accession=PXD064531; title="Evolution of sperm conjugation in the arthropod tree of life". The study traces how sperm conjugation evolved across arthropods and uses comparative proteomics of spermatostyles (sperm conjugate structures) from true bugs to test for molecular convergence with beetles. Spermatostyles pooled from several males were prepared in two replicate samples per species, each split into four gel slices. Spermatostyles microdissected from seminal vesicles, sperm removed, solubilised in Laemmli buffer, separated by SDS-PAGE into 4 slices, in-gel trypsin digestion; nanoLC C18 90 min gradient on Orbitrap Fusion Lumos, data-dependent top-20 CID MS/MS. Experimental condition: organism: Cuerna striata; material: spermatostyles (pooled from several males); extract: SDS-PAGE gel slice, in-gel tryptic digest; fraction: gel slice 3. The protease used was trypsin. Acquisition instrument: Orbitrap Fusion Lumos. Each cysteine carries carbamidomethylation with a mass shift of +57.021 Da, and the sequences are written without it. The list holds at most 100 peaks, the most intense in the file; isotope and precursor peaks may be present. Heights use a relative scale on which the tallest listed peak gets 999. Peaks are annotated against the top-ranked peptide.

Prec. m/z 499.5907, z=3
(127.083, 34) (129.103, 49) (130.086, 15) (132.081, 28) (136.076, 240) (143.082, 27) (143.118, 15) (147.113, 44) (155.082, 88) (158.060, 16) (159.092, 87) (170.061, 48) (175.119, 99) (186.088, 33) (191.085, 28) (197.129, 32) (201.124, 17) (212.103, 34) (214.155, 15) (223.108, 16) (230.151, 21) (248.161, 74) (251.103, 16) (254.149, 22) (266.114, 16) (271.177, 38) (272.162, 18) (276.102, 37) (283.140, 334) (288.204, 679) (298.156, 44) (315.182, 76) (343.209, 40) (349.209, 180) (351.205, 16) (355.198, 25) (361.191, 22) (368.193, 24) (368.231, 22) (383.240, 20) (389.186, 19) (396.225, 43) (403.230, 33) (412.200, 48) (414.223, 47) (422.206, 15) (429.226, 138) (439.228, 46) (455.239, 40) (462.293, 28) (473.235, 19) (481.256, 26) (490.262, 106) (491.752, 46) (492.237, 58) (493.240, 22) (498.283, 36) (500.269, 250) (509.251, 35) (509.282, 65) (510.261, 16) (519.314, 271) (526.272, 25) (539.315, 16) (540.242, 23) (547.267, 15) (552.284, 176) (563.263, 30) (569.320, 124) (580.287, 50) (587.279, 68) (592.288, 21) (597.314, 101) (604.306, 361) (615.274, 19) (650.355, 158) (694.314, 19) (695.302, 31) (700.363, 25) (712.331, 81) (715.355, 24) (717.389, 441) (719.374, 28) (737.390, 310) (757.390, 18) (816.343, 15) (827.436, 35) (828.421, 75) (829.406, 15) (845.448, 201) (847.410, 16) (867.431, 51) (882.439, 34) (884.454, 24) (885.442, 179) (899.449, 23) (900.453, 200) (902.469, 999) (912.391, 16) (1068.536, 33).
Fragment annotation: 283.140 [internal NPA] | 737.390 [y7] | 519.314 [y5] | 136.076 [imm. Y] | 900.453 [y8] | 349.209 [y3] | 650.355 [y6] | 429.226 [b3] | 569.320 [a5] | 597.314 [b5] | 159.092 [imm. W] | 315.182 [b2] | 248.161 [y2] | 580.287 [b5-NH3] | 129.103 [y1-H2O] | 412.200 [b3-NH3] | 298.156 [b2-NH3] | 147.113 [y1] | 276.102 [internal SMG] | 498.283 [a4] | 509.251 [b4-NH3] | 882.439 [y8-H2O] | 1068.536 [y10] | 462.293 [y4] | 719.374 [y7-H2O] | 526.272 [b4] | 254.149 [internal GIT-H2O] | 230.151 [y2-H2O] | 389.186 [internal SMGI] | 272.162 [internal GIT] | 847.410 [b7] | 130.086 [y1-NH3] | 829.406 [b7-H2O]
Leading candidate: WKNPAYSMGITTK [0.99]
PTMs: none; Chemical formula: C68H105N17O19S; Calculated monoisotopic mass: 1495.7493 Da; Share of listed intensity explained: 36%; Neutral mass: 1495.750 Da